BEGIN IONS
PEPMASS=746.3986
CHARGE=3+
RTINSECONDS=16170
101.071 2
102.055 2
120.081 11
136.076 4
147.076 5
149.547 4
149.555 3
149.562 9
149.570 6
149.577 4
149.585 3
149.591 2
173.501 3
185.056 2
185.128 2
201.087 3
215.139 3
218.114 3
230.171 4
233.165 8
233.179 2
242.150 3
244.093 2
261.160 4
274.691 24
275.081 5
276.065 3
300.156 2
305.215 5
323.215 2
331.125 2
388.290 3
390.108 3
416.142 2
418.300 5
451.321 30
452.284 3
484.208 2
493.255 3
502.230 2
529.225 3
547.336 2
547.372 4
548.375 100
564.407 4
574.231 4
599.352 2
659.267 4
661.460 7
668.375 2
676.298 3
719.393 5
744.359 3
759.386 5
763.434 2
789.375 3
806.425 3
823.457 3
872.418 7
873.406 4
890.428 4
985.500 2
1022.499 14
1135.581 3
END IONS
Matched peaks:
451.321  y(1) +K[TMTpro]
548.375  y(2) +P
274.691  y(2)++
661.460  y(3) +L
261.160  b(2) +FL
676.298  b(6)
789.375  b(7) +L
890.428  b(8) +T
659.267  b(6)-NH3
872.418  b(8)-H2O
873.406  b(8)-NH3
985.500  b(9)-H2O
233.165  a(2)
185.128  internal-LA
215.139  internal-LT
244.093  internal-NE
275.081  internal-C[Carbamidomethyl]N
276.065  internal-DC[Carbamidomethyl]
300.156  internal-LAD
390.108  internal-DC[Carbamidomethyl]N
416.142  internal-DGNE
102.055  imm. E
120.081  imm. F
305.215  whole tag
Ranking:
* FLDGNELTLADC[Carbamidomethyl]NLLPK[TMTpro], probability 90%
Elemental formula: C93[13C]7H162N22[15N]2O31S
Calculated mass: 2236.1734 Da
Precursor error: +0.3 ppm
Share of listed intensity explained: 63%
Bonds covered: 7 of 16
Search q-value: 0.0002
Species: Mus musculus
Order not shown by the fragments: F1-L2, D3-E6, L9-L14

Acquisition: The biological source of the sample is Mus musculus. Protease used: trypsin. Fragment spectra were generated by HCD and measured on Orbitrap Fusion.